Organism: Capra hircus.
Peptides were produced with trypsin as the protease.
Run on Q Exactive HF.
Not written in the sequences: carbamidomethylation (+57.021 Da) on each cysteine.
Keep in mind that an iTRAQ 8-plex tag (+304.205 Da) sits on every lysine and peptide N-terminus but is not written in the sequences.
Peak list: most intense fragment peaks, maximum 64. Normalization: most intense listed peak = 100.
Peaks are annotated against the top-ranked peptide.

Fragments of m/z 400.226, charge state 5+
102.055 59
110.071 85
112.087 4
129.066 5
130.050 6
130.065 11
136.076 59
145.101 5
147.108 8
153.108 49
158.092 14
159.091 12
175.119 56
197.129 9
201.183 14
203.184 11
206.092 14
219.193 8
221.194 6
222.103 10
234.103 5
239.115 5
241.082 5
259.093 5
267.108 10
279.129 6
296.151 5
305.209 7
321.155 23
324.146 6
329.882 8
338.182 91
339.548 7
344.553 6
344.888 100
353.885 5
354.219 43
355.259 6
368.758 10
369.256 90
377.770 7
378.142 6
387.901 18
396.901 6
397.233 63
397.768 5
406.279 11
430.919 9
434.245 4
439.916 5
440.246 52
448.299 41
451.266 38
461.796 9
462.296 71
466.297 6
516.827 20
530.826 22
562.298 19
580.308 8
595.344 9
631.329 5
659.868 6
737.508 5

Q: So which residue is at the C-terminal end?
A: Arginine, written R.

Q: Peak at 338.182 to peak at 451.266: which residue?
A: They sit 113.084 apart, and that matches leucine or isoleucine (L/I) (residue mass 113.084).

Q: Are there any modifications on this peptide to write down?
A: No modifications to list.

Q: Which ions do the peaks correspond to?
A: {"y1": 175.119, "y2": 338.182, "y3": 451.266, "y4": 580.308, "b1": 737.508, "b1(2+)": 369.256, "b2(2+)": 462.296, "b3(2+)": 530.826, "b3(3+)": 354.219, "b4(2+)": 595.344, "b4(3+)": 397.233, "b5(2+)": 659.868, "b5(3+)": 440.246, "y1-17": 158.092, "y2-17": 321.155, "y3-17": 434.245, "y4-18": 562.298, "int. EE-18": 241.082, "int. EE": 259.093, "int. HE": 267.108, "int. WH-28": 296.151, "int. WH": 324.146, "E immonium": 102.055, "H immonium": 110.071, "R-17 immonium": 112.087, "Y immonium": 136.076, "W immonium": 159.091, "whole tag": 305.209}

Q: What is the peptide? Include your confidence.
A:
  KWHEEVEIYR	0.99

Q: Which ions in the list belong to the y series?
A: y1, y2, y3 and y4.

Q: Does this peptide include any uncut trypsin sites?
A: It contains 1, located after K1.

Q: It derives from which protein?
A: Apolipoprotein A-I (APOA1, P15497, Bos taurus), residues 130 to 139; number of other genes with the same peptide: 5.

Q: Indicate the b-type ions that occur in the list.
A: b1, b2, b3, b4 and b5.